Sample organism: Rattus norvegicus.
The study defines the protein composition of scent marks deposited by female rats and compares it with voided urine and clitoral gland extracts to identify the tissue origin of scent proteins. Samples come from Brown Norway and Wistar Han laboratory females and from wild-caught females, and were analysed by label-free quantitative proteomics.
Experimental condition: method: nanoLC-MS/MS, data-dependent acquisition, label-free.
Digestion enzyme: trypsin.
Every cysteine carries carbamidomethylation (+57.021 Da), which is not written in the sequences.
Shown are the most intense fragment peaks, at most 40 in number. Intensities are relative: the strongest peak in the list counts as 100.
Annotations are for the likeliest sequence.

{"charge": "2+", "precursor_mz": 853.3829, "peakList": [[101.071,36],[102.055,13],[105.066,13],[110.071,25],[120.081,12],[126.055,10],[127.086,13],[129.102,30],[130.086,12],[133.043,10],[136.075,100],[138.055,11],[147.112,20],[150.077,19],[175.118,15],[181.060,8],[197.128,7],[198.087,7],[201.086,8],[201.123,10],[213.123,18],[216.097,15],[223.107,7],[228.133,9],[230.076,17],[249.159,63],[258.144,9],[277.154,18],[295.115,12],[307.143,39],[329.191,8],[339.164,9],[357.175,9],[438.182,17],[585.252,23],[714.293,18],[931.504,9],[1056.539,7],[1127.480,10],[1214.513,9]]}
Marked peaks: immonium Q at 101.07, immonium E at 102.06, immonium F at 120.08, y1-18 at 129.10, y1-17 at 130.09, immonium C(cam) at 133.04, immonium Y at 136.08, y1 at 147.11, int(SQ-18) at 198.09, int(SQ) at 216.10, int(NI) at 228.13, a2 at 249.16, b2 at 277.15, y2 at 307.14, int(ENI-18) at 339.16, int(ENI) at 357.18, y3 at 438.18, y4 at 585.25, y5 at 714.29, y9 at 1127.48, y10 at 1214.51
What it could be: {"IYSQSGENIEFMCK": 0.99}
Mods: only the fixed ones; Calculated monoisotopic mass: 1704.7487 Da; Precursor error: +1.5 ppm; Explained intensity: 68%; Backbone bonds with an ion: 8 of 13; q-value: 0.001; Precursor neutral mass: 1704.751 Da